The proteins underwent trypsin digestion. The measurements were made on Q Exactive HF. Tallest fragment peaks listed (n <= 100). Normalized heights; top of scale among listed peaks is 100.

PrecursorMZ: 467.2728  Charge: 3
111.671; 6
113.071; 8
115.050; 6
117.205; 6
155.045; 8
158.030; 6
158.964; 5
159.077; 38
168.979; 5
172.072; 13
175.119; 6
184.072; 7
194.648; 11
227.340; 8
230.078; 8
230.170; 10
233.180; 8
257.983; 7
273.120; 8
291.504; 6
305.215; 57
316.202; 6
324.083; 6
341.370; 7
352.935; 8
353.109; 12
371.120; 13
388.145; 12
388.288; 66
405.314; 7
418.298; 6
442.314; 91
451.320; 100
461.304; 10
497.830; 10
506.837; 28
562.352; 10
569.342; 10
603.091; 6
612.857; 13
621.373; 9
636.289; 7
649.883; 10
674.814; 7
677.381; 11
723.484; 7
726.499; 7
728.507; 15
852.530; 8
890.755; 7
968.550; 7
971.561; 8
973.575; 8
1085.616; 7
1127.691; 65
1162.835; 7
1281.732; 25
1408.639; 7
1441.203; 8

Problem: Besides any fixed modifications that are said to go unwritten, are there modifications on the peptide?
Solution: Yes, the peptide bears a TMTpro tag on K6 and a TMTpro tag on K7.

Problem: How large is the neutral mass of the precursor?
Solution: 1398.797 Da, which is the difference m/z − 1.00728 multiplied by 3.

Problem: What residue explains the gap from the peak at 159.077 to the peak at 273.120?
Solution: Peak-to-peak difference 114.043; matches asparagine (N), residue mass 114.043.

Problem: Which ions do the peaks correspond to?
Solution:
- b2, 159.077
- internal GN, 172.072
- internal ND, 230.078
- b3, 273.120
- cleaved tag, 305.215
- b4-NH3, 371.120
- b4, 388.145
- y2²⁺, 442.314
- y1, 451.320
- y3-H2O²⁺, 497.830
- y3²⁺, 506.837
- internal EK(+304.21), 562.352
- y5-NH3²⁺, 612.857
- y5²⁺, 621.373
- y6²⁺, 649.883
- internal DEK(+304.21), 677.381
- y4, 1127.691
- y6-NH3, 1281.732

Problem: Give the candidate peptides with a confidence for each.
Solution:
  TGNDEK(+304.21)K(+304.21): 0.99

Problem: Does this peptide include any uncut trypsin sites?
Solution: The peptide has 1, after K6.

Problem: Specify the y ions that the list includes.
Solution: y1, y2, y3, y4, y5 and y6.